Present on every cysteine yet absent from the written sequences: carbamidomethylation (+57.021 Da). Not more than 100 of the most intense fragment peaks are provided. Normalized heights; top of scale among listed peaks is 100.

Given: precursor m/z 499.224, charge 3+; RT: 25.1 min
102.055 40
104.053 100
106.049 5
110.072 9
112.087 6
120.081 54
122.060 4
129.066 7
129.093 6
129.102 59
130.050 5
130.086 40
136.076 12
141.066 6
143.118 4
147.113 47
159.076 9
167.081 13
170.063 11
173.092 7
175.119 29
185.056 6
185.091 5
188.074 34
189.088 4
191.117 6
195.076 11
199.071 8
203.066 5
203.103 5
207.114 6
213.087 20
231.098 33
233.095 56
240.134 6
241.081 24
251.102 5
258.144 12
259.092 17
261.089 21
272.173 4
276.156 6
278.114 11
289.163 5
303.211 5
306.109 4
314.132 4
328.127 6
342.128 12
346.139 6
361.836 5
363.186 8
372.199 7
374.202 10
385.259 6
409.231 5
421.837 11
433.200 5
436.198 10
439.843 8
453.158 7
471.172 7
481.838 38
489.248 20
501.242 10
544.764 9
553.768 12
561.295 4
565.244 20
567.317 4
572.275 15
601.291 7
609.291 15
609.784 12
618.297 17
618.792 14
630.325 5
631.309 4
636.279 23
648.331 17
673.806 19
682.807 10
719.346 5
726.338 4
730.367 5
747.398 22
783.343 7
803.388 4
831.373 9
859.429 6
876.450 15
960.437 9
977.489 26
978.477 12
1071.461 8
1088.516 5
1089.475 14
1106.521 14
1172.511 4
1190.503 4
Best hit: MEEETEVRESEK, 99%
Mods: none | Molecular formula: C59H98N16O27S | Calculated mass: 1494.6508 Da | Matched intensity: 47% | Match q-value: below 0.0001 | Order taken from the database: R8-E9
Fragment matches:
102.055,imm. E
104.053,imm. M
112.087,imm. R-NH3
129.102,y1-H2O
130.086,y1-NH3
147.113,y1
173.092,y3-H2O++
233.095,a2
258.144,y2-H2O
261.089,b2
276.156,y2
363.186,y3
374.202,y6++
489.248,y8++
544.764,y9-H2O++
553.768,y9++
609.291,y10-H2O++
609.784,y10-NH3++
618.297,y10++
630.325,y5-H2O
631.309,y5-NH3
648.331,y5
673.806,y11-H2O++
682.807,y11++
730.367,y6-NH3
747.398,y6
876.450,y7
977.489,y8
1088.516,y9-H2O
1106.521,y9

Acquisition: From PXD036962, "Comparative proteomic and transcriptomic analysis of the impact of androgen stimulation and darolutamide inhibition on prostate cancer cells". The sample under study is from Homo sapiens. Conditions of this sample: strain: VCaP; material: prostate cancer cell line. Enzyme used for proteolysis: trypsin. The instrument in this experiment was Q Exactive Plus; ions were fragmented by HCD.